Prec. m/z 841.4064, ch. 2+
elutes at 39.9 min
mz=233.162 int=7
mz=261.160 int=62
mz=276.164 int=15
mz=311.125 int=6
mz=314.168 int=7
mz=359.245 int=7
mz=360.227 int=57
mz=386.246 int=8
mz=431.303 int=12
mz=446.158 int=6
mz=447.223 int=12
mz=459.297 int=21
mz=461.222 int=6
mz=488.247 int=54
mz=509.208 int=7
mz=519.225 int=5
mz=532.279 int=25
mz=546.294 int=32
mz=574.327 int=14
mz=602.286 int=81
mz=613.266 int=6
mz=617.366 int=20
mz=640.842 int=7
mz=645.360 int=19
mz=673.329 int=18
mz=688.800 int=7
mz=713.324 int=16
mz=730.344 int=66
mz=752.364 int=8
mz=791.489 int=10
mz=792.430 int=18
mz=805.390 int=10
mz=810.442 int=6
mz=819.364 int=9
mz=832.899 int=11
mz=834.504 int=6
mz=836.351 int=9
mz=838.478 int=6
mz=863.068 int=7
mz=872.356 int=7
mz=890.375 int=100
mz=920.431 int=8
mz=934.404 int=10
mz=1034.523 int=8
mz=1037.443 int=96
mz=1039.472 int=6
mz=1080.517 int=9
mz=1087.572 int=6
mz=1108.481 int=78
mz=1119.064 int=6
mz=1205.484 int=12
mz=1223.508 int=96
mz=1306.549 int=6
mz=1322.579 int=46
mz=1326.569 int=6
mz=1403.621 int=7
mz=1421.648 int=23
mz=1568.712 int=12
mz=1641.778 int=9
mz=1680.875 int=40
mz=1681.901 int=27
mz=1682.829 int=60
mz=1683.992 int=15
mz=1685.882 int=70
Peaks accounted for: y2+ (276.164) | y4+ (488.247) | y5+ (602.286) | y6+ (673.329) | y7+ (730.344) | y8+ (890.375) | y9+ (1037.443) | y9++ (519.225) | y10+ (1108.481) | y11+ (1223.508) | y12+ (1322.579) | y13+ (1421.648) | y14+ (1568.712) | b2+ (261.160) | b3+ (360.227) | b4+ (459.297) | b5+ (574.327) | b6+ (645.360) | b7+ (792.430) | b10+ (1080.517) | y7-NH3+ (713.324) | y8-H2O+ (872.356) | y11-H2O+ (1205.484) | y13-H2O+ (1403.621) | a2+ (233.162) | a4+ (431.303) | a6+ (617.366) | prec-NH3++ (832.899) | internal VVD (314.168)
Leading candidate: LFVVDAFC(cam)GANPDTR [99%]
Mods: carbamidomethylation on C8 | Mass error: +3.1 ppm | Explained intensity: 68% | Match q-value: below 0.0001 | Protein: Phosphoenolpyruvate carboxykinase (ATP) (pckA, Q8X733) | Residues: 118-132 | Species: Escherichia coli | Precursor neutral mass: 1680.798 Da | Residues the ladder does not order: P12-D13, T14-R15

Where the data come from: Organisms in this study: Saccharomyces cerevisiae and Escherichia coli str. K-12 substr. W3110. Experimental condition: extract: newly synthesised protein eluate (amino acid-blocked streptavidin beads). Proteins were digested with trypsin. MS instrument: Bruker Daltonics timsTOF series.